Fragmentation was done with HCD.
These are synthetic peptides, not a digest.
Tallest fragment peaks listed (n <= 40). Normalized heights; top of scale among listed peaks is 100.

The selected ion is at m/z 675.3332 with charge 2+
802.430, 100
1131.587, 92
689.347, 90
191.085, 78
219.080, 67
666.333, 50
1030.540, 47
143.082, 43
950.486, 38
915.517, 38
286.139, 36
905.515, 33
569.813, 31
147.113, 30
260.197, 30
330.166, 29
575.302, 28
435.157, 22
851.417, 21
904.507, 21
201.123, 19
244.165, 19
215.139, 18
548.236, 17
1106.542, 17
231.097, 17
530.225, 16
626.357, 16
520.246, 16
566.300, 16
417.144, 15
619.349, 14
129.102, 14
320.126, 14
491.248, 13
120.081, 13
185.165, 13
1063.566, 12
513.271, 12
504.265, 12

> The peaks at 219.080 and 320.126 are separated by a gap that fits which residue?
The spacing comes out at 101.046. That corresponds to threonine (T), residue mass 101.048.

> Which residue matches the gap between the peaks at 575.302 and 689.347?
The peaks are 114.045 apart, matching asparagine (N) with residue mass 114.043.

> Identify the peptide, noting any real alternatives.
1) SMTDLLNAEDIK (99%)

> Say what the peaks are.
129.10 is y1-H2O, 147.11 is y1, 191.09 is a2, 219.08 is b2, 260.20 is y2, 320.13 is b3, 330.17 is int(TDL), 417.14 is b4-H2O, 435.16 is b4, 504.27 is y4, 520.25 is a5, 530.23 is b5-H2O, 548.24 is b5, 566.30 is y10 2+, 575.30 is y5, 666.33 is precursor-H2O 2+, 689.35 is y6, 802.43 is y7, 915.52 is y8, 1030.54 is y9, 1131.59 is y10

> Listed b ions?
b2, b3, b4 and b5.

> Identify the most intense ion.
The signal at m/z 802.430 corresponds to y7, namely the last 7 residues (LNAEDIK), charge 1+.

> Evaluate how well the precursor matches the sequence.
The calculated m/z equals 675.3345; accordingly, the error equals -1.9 ppm.

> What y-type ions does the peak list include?
y1, y2, y4, y5, y6, y7, y8, y9 and y10.